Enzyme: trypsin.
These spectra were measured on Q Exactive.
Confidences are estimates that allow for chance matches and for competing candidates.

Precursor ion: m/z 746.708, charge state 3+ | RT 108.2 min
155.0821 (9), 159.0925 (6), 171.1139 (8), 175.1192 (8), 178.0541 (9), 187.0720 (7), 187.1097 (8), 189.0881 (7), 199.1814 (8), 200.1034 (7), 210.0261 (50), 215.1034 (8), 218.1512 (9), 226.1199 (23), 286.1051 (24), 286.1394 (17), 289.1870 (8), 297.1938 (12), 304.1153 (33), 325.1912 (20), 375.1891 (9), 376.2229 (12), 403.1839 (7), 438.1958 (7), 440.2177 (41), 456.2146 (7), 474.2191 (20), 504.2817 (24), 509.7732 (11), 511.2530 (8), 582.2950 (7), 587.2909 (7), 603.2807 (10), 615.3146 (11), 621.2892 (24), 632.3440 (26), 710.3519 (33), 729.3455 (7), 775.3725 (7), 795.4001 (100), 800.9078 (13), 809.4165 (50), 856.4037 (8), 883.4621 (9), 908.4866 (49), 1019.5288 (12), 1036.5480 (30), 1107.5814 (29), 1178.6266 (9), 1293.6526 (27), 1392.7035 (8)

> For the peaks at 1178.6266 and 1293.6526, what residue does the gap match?
Gap of 115.0260 observed, consistent with residue mass 115.0269 for aspartate (D).

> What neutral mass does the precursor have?
In daltons, 2237.102, from (m/z − 1.00728) × 3.

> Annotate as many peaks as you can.
795.4001 (y7); 809.4165 (y16^2); 908.4866 (y8); 440.2177 (PGAVD internal); 304.1153 (b3); 1036.5480 (y9); 1107.5814 (y10); 1293.6526 (y12); 632.3440 (y6); 504.2817 (y5); 286.1051 (b3-H2O); 621.2892 (b6); 226.1199 (PGA internal); 474.2191 (b5); 325.1912 (PGAV internal); 286.1394 (DVA internal); 800.9078 (y16-NH3^2); 1019.5288 (y9-NH3); 376.2229 (y4); 509.7732 (y9-H2O^2); 615.3146 (y6-NH3); 603.2807 (b6-H2O); 218.1512 (y2); 1178.6266 (y11); 375.1891 (a4); 155.0821 (PG internal); 215.1034 (DV internal); 289.1870 (y3); 171.1139 (VA internal); 511.2530 (PGAVDA internal); 187.1097 (DV-CO internal); 1392.7035 (y13); 189.0881 (b2); 456.2146 (b5-H2O); 187.0720 (DA internal); 775.3725 (b8); 403.1839 (b4); 200.1034 (AQ internal)

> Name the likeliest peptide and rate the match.
TSDVAFPGAVDAAQLYQQSAAK
Match probability: 99%